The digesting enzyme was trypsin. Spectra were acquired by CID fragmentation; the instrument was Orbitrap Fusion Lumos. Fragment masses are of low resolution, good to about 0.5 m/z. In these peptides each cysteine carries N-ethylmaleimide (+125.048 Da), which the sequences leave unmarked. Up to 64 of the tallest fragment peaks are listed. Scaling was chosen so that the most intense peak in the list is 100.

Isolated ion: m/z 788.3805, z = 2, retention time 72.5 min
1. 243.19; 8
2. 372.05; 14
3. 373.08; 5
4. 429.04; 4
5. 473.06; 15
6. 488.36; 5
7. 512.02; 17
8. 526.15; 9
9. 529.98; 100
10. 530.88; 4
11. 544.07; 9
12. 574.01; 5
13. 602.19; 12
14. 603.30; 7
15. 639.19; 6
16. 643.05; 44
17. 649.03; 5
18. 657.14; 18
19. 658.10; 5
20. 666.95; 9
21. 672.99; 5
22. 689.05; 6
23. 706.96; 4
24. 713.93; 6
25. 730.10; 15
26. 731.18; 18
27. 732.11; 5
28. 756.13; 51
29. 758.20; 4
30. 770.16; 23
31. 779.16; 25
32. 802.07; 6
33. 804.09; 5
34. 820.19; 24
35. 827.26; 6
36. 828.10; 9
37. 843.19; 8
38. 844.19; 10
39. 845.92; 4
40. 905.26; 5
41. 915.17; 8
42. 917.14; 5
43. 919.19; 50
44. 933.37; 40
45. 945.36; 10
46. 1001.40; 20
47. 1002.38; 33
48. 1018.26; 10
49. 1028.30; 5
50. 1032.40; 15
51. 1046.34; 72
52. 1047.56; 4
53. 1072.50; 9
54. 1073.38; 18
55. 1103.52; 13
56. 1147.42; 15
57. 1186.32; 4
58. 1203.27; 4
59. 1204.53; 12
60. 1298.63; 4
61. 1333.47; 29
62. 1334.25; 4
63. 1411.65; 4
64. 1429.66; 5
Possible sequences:
1. IEGEDLYLIGTSEH | 0.99
Elemental formula: C69H106N16O26
Calculated monoisotopic mass: 1574.7464 Da
Precursor mass error: +0.0 ppm
Share of listed intensity explained: 68%
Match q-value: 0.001
Observed mass: 1574.746 Da
Termini: one end was not made by the enzyme
Order not fixed by the main ion series: I1-E2, G3-E4, S12-H14
Matched peaks:
ion	m/z
y3	372.05
y4	473.06
y5	529.98
y6	643.05
y7	756.13
y8	919.19
y9	1032.40
y10	1147.42
y12	1333.47
b2	243.19
b4	429.04
b5	544.07
b6	657.14
b7	820.19
b8	933.37
b9	1046.34
b10	1103.52
b11	1204.53
y5-H2O	512.02
b5-H2O	526.15
b6-H2O	639.19
b7-H2O	802.07
b8-H2O	915.17
b9-H2O	1028.30
b11-H2O	1186.32
a8	905.26
p-H2O 2+	779.16
y3 iso1	373.08
y5 iso1	530.88
b6 iso1	658.10